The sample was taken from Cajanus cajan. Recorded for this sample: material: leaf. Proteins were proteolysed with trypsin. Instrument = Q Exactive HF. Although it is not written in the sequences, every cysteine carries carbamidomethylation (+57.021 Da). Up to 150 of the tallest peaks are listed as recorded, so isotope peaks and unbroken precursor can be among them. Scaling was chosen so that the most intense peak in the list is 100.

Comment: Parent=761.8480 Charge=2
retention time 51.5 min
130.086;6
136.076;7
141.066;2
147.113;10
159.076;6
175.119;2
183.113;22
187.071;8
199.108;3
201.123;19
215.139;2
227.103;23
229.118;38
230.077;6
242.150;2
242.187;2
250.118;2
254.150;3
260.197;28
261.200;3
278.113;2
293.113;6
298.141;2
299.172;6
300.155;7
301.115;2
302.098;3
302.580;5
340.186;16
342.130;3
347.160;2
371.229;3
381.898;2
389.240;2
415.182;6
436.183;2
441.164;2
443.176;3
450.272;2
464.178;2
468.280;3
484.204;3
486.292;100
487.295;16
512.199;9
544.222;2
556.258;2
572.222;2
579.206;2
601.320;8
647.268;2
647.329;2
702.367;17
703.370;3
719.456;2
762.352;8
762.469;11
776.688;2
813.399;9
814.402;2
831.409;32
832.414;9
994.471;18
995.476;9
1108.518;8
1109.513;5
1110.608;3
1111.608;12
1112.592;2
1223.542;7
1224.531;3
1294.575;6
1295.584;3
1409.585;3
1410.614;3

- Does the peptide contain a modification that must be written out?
  No reportable modification.

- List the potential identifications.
  #1 LDADNYETDPELK, 0.99

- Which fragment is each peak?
  y1-NH3 at 130.086, Imm-Y at 136.076, y1 at 147.113, internal-DA-CO at 159.076, internal-DA at 187.071, internal-PE-CO at 199.108, a2 at 201.123, internal-PE at 227.103, b2 at 229.118, internal-DN at 230.077, y2-H2O at 242.187, internal-NY-CO at 250.118, y2 at 260.197, y2 M+1 at 261.200, internal-NY at 278.113, internal-YE at 293.113, b3 at 300.155, internal-ADN at 301.115, internal-DAD at 302.098, internal-PEL at 340.186, internal-DPE at 342.130, y3-H2O at 371.229, y3 at 389.240, b4 at 415.182, internal-ETDP at 443.176, internal-ADNY at 464.178, y4-H2O at 468.280, y4 at 486.292, y4 M+1 at 487.295, b5-NH3 at 512.199, y5 at 601.320, y6 at 702.367, y6 M+1 at 703.370, y7-H2O at 813.399, y7-H2O M+1 at 814.402, y7 at 831.409, y7 M+1 at 832.414, y8 at 994.471, y8 M+1 at 995.476, y9 at 1108.518, y9 M+1 at 1109.513, y10 at 1223.542, y11 at 1294.575, y11 M+1 at 1295.584

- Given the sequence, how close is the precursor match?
  The error is -1.3 ppm relative to the theoretical m/z of 761.8490.

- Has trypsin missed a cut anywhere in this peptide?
  None present.